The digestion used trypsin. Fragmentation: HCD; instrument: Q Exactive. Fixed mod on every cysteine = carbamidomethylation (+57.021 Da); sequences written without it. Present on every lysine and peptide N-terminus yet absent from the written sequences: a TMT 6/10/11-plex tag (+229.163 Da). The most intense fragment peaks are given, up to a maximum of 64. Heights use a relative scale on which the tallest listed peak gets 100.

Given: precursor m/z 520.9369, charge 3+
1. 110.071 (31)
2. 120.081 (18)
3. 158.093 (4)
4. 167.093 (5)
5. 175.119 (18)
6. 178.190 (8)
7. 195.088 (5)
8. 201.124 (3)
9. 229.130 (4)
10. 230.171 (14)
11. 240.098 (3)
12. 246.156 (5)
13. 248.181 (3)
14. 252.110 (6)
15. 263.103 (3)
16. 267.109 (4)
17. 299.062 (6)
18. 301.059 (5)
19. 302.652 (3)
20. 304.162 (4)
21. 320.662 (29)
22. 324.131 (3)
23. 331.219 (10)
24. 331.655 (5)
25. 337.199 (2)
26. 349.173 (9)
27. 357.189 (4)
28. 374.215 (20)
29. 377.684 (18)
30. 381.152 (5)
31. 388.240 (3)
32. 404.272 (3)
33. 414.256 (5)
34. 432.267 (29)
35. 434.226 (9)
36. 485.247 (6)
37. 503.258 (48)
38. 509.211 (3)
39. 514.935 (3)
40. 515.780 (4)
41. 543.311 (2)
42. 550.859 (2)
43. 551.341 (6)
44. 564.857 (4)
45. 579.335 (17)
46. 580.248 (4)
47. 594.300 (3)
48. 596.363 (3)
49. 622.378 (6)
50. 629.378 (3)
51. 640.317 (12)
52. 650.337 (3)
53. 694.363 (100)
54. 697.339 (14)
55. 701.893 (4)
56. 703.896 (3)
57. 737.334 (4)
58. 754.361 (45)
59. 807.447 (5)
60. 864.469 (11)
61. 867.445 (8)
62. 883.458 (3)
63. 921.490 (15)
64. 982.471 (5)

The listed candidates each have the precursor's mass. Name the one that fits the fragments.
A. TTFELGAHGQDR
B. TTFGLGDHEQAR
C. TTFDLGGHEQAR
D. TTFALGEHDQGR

C, that is, TTFDLGGHEQAR. b and y ion matches: 5 for A, 12 for B, 21 for C and 5 for D.

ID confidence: 99%
Peak labels: 175.119 -> y1, 246.156 -> y2, 374.215 -> y3, 503.258 -> y4, 640.317 -> y5, 320.662 -> y5²⁺, 697.339 -> y6, 349.173 -> y6²⁺, 754.361 -> y7, 377.684 -> y7²⁺, 867.445 -> y8, 434.226 -> y8²⁺, 982.471 -> y9, 331.219 -> b1, 432.267 -> b2, 579.335 -> b3, 694.363 -> b4, 807.447 -> b5, 864.469 -> b6, 921.490 -> b7, 594.300 -> b9²⁺, 158.093 -> y1-NH3, 229.130 -> y2-NH3, 357.189 -> y3-NH3, 485.247 -> y4-H2O, 737.334 -> y7-NH3, 414.256 -> b2-H2O, 404.272 -> a2, 551.341 -> a3, 514.935 -> p-H2O³⁺, 167.093 -> GH-CO internal, 195.088 -> GH internal, 252.110 -> GGH internal, 263.103 -> FD internal, 267.109 -> HE internal, 324.131 -> GHE internal, 381.152 -> GGHE internal, 110.071 -> imm H, 120.081 -> imm F, 230.171 -> whole tag